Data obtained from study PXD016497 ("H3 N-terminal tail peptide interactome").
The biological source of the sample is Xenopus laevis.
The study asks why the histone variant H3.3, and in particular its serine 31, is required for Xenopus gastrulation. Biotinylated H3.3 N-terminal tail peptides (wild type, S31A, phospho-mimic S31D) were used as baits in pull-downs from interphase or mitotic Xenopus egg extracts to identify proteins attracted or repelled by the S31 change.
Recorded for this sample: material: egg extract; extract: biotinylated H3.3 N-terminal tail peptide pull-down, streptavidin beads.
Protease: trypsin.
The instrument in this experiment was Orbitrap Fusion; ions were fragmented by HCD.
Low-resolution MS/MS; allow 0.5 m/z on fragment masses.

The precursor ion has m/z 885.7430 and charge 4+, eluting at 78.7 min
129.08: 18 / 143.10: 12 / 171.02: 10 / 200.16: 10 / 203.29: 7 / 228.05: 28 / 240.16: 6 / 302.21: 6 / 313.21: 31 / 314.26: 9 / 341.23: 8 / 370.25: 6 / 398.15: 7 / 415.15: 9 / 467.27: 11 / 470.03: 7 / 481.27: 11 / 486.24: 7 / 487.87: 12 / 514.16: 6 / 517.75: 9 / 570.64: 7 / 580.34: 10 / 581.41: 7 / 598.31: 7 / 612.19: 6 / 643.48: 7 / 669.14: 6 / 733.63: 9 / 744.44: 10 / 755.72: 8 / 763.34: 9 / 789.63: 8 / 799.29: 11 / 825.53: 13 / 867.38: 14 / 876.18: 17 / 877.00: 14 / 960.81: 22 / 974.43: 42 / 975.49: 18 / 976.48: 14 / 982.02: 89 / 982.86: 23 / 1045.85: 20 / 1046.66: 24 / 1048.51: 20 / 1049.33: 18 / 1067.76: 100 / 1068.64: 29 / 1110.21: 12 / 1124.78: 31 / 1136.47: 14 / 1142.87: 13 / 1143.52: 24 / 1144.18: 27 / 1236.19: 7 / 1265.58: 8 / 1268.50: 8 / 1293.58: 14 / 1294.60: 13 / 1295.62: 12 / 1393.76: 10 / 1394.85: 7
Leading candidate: IGGIGTVPVGRVETGVLKPGM(+15.99)IVTFAPSNVTTEVK 90%
PTMs: oxidation on M21; Chemical formula: C158H267N41O48S; Share of listed intensity explained: 43%; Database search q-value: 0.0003; Measured neutral mass: 3538.943 Da
Peaks accounted for:
129.08: 18 <y1-18> / 143.10: 12 <a2> / 171.02: 10 <b2> / 200.16: 10 <a3> / 203.29: 7 <?> / 228.05: 28 <b3> / 240.16: 6 <?> / 302.21: 6 <?> / 313.21: 31 <a4> / 314.26: 9 <?> / 341.23: 8 <b4> / 370.25: 6 <a5> / 398.15: 7 <b5> / 415.15: 9 <?> / 467.27: 11 <?> / 470.03: 7 <?> / 481.27: 11 <b6-18> / 486.24: 7 <?> / 487.87: 12 <y9^2> / 514.16: 6 <?> / 517.75: 9 <?> / 570.64: 7 <?> / 580.34: 10 <b7-18> / 581.41: 7 <?> / 598.31: 7 <b7> / 612.19: 6 <?> / 643.48: 7 <?> / 669.14: 6 <?> / 733.63: 9 <?> / 744.44: 10 <?> / 755.72: 8 <?> / 763.34: 9 <?> / 789.63: 8 <?> / 799.29: 11 <?> / 825.53: 13 <?> / 867.38: 14 <b18^2> / 876.18: 17 <?> / 877.00: 14 <?> / 960.81: 22 <?> / 974.43: 42 <y9> / 975.49: 18 <y9 M+1> / 976.48: 14 <?> / 982.02: 89 <y28^3> / 982.86: 23 <?> / 1045.85: 20 <?> / 1046.66: 24 <?> / 1048.51: 20 <y30^3> / 1049.33: 18 <?> / 1067.76: 100 <?> / 1068.64: 29 <?> / 1110.21: 12 <?> / 1124.78: 31 <?> / 1136.47: 14 <?> / 1142.87: 13 <y34^3> / 1143.52: 24 <?> / 1144.18: 27 <y22-18^2> / 1236.19: 7 <?> / 1265.58: 8 <?> / 1268.50: 8 <?> / 1293.58: 14 <y12> / 1294.60: 13 <y12 M+1> / 1295.62: 12 <?> / 1393.76: 10 <b15> / 1394.85: 7 <b15 M+1>